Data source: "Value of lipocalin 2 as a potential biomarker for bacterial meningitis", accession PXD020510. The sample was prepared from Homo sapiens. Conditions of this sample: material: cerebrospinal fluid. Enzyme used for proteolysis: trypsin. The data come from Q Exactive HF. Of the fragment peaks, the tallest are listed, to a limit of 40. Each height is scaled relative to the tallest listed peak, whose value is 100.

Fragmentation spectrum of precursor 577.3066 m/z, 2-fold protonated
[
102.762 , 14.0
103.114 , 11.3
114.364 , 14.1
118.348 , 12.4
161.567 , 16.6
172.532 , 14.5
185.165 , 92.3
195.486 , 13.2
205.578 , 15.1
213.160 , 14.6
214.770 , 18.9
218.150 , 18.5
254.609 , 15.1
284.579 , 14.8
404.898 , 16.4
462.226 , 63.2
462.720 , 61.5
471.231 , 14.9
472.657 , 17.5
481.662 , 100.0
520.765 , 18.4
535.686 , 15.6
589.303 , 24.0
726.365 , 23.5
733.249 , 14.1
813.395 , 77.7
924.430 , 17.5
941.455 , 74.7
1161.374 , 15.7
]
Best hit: IVQSHQQTGR
Assignment confidence: secure
Mass error: -1.1 ppm
Matched intensity: 57%
Backbone bonds with an ion: 5 of 9
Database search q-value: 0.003
From protein: Isoform 3 of Complement C1q tumor necrosis factor-related protein 3 (C1QTNF3, Q9BXJ4-3)
Matched peaks:
[
102.762 , 14.0 n/a
103.114 , 11.3 n/a
114.364 , 14.1 n/a
118.348 , 12.4 n/a
161.567 , 16.6 n/a
172.532 , 14.5 n/a
185.165 , 92.3 a2+
195.486 , 13.2 n/a
205.578 , 15.1 n/a
213.160 , 14.6 b2+
214.770 , 18.9 n/a
218.150 , 18.5 n/a
254.609 , 15.1 n/a
284.579 , 14.8 n/a
404.898 , 16.4 n/a
462.226 , 63.2 y8-H2O++
462.720 , 61.5 y8-NH3++
471.231 , 14.9 y8++
472.657 , 17.5 n/a
481.662 , 100.0 n/a
520.765 , 18.4 y9++
535.686 , 15.6 n/a
589.303 , 24.0 y5+
726.365 , 23.5 y6+
733.249 , 14.1 n/a
813.395 , 77.7 y7+
924.430 , 17.5 y8-NH3+
941.455 , 74.7 y8+
1161.374 , 15.7 n/a
]